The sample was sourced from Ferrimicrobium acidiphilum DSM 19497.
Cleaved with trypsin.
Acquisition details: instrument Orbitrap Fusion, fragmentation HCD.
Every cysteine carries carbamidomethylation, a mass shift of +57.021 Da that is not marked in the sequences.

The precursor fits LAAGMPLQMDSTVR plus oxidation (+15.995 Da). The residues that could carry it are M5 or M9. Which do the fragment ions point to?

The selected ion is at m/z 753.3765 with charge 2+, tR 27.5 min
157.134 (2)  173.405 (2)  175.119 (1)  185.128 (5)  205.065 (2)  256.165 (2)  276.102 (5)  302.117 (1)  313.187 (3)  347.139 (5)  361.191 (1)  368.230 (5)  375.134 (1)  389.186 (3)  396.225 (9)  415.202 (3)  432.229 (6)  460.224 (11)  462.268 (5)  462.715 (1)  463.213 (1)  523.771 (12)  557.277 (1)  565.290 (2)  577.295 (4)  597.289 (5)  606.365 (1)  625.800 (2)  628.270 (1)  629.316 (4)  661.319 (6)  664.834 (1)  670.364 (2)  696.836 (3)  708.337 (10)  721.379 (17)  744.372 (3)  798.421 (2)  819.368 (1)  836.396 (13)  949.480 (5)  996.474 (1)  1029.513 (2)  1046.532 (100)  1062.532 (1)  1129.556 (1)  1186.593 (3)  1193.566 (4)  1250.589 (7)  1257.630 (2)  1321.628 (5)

Looking at y9++ at 523.771, y7+ at 836.396 and y9+ at 1046.532, the match is with M5, not with M9. The modified site is M5, giving LAAGM[Oxidation]PLQMDSTVR.

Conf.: very strong, 99%
Peak assignments: 157.13 a2+, 175.12 y1+, 185.13 b2+, 205.07 GM[Oxidation] internal, 256.17 b3+, 276.10 AGM[Oxidation] internal, 302.12 GM[Oxidation]P internal, 313.19 b4+, 347.14 AAGM[Oxidation] internal, 375.13 QMD internal, 396.23 b5-CH4SO+, 415.20 GM[Oxidation]PL internal, 432.23 a5+, 460.22 b5+, 462.27 y4+, 523.77 y9++, 557.28 b6+, 565.29 y10-CH4SO++, 577.30 y5+, 597.29 y10++, 606.37 b7-CH4SO+, 625.80 y11++, 629.32 y12-CH4SO++, 661.32 y12++, 664.83 y13-CH4SO++, 670.36 b7+, 696.84 y13++, 708.34 y6+, 721.38 parent-CH4SO++, 744.37 parent-H2O++, 798.42 b8+, 819.37 y7-NH3+, 836.40 y7+, 949.48 y8+, 1029.51 y9-NH3+, 1046.53 y9+, 1186.59 y11-CH4SO+, 1193.57 y10+, 1250.59 y11+, 1257.63 y12-CH4SO+, 1321.63 y12+